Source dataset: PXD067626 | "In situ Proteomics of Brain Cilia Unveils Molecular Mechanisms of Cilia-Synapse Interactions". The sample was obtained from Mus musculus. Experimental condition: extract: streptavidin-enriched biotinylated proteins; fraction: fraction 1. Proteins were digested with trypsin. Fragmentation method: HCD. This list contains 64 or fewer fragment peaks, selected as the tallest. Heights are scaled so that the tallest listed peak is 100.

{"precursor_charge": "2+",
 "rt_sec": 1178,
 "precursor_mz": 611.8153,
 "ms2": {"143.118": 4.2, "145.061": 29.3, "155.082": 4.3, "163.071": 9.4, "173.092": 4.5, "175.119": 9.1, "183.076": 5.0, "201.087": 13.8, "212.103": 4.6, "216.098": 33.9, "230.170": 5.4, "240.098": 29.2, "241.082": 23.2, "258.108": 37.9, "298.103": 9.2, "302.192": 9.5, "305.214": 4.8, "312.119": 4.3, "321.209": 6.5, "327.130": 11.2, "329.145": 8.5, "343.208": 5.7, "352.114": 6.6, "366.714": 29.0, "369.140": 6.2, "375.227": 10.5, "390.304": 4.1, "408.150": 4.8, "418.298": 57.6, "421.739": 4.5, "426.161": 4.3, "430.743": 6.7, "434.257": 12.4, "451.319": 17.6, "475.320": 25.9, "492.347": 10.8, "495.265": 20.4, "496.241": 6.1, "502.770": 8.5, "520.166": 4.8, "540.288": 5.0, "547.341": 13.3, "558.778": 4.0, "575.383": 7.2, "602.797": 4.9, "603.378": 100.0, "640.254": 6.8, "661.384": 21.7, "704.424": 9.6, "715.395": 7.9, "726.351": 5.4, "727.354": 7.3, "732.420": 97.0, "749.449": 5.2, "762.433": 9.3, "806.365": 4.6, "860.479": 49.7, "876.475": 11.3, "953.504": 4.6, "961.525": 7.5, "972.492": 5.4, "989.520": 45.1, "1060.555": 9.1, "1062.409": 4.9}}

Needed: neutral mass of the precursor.
Neutral mass: 1221.616 Da; formula: (m/z − 1.00728) × 2.

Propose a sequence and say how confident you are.
(+304.21)-LGQEQEAGS
Probability correct: 0.99

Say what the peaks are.
y2-H2O	145.061
y2	163.071
internal EA-CO	173.092
internal EA-H2O	183.076
internal EA	201.087
y3-H2O	216.098
internal QE-H2O	240.098
internal QE	258.108
cleaved tag	305.214
internal QEA	329.145
a1	390.304
b1	418.298
b2	475.320
a3	575.383
b3	603.378
a4	704.424
b4-NH3	715.395
b4	732.420
b5	860.479
a6	961.525
b6-NH3	972.492
b6	989.520
b7	1060.555

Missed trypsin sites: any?
Missed cleavages: none.

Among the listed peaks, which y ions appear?
y2.

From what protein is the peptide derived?
PRA1 family protein 2 (Praf2, Q9JIG8), residues 170 to 178 (not unique: other genes encoding it, 1).

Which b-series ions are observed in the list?
b1, b2, b3, b4, b5, b6 and b7.